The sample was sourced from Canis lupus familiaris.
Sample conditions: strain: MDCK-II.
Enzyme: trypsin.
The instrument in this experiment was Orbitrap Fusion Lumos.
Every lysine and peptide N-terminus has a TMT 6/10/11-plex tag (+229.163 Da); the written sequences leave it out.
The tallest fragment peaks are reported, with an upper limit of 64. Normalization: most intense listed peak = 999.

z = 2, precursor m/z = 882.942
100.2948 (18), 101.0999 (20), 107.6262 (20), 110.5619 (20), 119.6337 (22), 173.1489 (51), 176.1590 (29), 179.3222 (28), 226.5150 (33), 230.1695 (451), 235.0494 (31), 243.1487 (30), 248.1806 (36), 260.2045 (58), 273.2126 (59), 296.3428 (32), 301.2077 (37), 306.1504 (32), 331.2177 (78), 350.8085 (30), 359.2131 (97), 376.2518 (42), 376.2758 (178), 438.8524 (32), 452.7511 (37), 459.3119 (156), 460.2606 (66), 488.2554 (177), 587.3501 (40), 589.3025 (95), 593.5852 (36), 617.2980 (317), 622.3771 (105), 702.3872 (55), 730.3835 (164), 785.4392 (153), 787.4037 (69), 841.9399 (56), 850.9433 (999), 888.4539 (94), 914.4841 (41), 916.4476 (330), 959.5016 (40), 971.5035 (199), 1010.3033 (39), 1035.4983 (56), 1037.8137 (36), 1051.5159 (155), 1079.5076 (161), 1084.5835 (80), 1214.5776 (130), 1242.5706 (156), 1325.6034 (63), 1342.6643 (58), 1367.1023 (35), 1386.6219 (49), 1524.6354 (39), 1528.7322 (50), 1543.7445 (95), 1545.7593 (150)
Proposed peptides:
  EEELGEYYM(+15.99)K (0.99)
Modified residues: oxidation on M9; Monoisotopic mass: 1763.8693 Da; Bond coverage: 9 of 9; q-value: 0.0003; From protein: Transcription elongation factor SPT5 (SUPT5H, A0A8C0SID0); Residues: 134-143; Species: Canis lupus
Assigned peaks: 850.9433: precursor-CH4SO 2+, 230.1695: intact tag, 916.4476: b6, 617.2980: b3, 971.5035: y6-CH4SO, 376.2758: y1, 488.2554: b2, 730.3835: b4, 1079.5076: b7, 459.3119: y2-CH4SO, 1242.5706: b8, 1051.5159: a7, 785.4392: y4-CH4SO, 1214.5776: a8, 622.3771: y3-CH4SO, 359.2131: b1, 589.3025: a3, 888.4539: a6, 1084.5835: y7-CH4SO, 331.2177: a1, 787.4037: b5, 460.2606: a2, 1325.6034: b9-CH4SO, 1342.6643: y9-CH4SO, 1035.4983: y6, 702.3872: a4, 914.4841: y5-CH4SO